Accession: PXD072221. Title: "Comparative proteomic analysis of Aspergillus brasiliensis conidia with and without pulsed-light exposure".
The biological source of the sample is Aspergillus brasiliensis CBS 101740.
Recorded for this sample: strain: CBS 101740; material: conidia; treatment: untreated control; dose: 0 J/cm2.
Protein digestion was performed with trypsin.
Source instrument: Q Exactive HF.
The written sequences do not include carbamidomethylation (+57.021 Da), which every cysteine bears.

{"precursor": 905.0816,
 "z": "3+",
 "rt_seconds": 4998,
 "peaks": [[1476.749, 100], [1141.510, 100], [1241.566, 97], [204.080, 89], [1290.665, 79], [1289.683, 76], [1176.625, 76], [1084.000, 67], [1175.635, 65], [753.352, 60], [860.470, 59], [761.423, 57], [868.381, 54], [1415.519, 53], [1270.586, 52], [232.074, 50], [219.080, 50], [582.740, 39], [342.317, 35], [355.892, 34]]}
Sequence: CASLDGDADRIVYYFVDESNTFR
Estimated confidence: low, 60%
Also possible: other (low, 40%)
Precursor neutral mass: 2712.223 Da
Fragment ions: a2 = 204.08, b2 = 232.07, y6 = 753.35, y7 = 868.38, y18(2+) = 1084.00, y19(2+) = 1141.51, y21(2+) = 1241.57